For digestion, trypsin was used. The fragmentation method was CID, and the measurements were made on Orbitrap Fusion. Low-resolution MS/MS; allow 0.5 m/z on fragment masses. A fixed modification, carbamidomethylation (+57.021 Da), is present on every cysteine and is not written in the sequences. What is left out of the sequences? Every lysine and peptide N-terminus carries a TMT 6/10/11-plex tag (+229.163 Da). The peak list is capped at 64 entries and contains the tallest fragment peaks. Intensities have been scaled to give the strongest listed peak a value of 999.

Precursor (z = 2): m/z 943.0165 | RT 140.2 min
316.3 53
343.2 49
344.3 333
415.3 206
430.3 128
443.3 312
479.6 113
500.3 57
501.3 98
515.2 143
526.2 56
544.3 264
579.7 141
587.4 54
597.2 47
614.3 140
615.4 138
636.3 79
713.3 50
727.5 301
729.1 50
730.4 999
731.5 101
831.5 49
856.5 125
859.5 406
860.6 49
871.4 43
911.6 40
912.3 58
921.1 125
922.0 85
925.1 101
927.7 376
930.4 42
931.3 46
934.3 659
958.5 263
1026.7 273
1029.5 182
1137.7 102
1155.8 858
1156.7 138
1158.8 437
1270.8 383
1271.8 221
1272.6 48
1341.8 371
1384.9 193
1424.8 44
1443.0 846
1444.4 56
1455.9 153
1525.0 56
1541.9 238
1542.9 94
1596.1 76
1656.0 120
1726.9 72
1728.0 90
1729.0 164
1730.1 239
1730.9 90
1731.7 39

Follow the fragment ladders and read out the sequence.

The precursor sits at m/z 943.0165 with charge 2+, so the neutral mass is 1884.018 Da.

From the C-terminus, the y series, with water plus one proton (19.018) as its origin:
y 343.2: +324.2 = residues left unassigned
y 430.3: +87.1 = S
y 501.3: +71.0 = A
y 614.3: +113.0 = L/I
y 727.5: +113.2 = L/I
y 856.5: +129.0 = E
y 927.7: +71.2 = A
y 1026.7: +99.0 = V
y 1155.8: +129.1 = E
y 1270.8: +115.0 = D
y 1341.8: +71.0 = A
y 1443.0: +101.2 = T
y 1541.9: +98.9 = V
End of the y ladder to MH+: 343.1 = N with the terminal +229.16

b series, N-terminal end first, starting from the mass of a proton (1.007):
b1 344.3: +343.3 = N with the terminal +229.16
b2 443.3: +99.0 = V
b3 544.3: +101.0 = T
b 730.4: +186.1 = a mass that would fit W, or A + D, or E + G, or S + V
b 859.5: +129.1 = E
b 958.5: +99.0 = V
b 1029.5: +71.0 = A
b 1158.8: +129.3 = E
b 1271.8: +113.0 = L/I
b 1384.9: +113.1 = L/I
b 1455.9: +71.0 = A

These singly charged ions give only part of the sequence: NVTADEVAELLAS[gap 324.2]. Leu and Ile weigh the same, so both are written L.

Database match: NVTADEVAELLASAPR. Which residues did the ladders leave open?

APR weighs 324.191, for the gap of 324.2.
Whole peptide: calculated 1884.016 Da, measured 1884.018.

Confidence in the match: 99%
Matched peaks:
mz,ion
343.2,y3
430.3,y4
501.3,y5
614.3,y6
727.5,y7
856.5,y8
927.7,y9
1026.7,y10
1155.8,y11
1270.8,y12
1341.8,y13
1443.0,y14
1541.9,y15
344.3,b1
443.3,b2
544.3,b3
730.4,b5
859.5,b6
958.5,b7
1029.5,b8
1158.8,b9
1271.8,b10
1384.9,b11
1455.9,b12
1137.7,y11-H2O
1424.8,y14-H2O
316.3,a1
415.3,a2
587.4,a4
831.5,a6
934.3,prec-H2O²⁺
731.5,b5 M+1
860.6,b6 M+1
1156.7,y11 M+1
1272.6,b10 M+1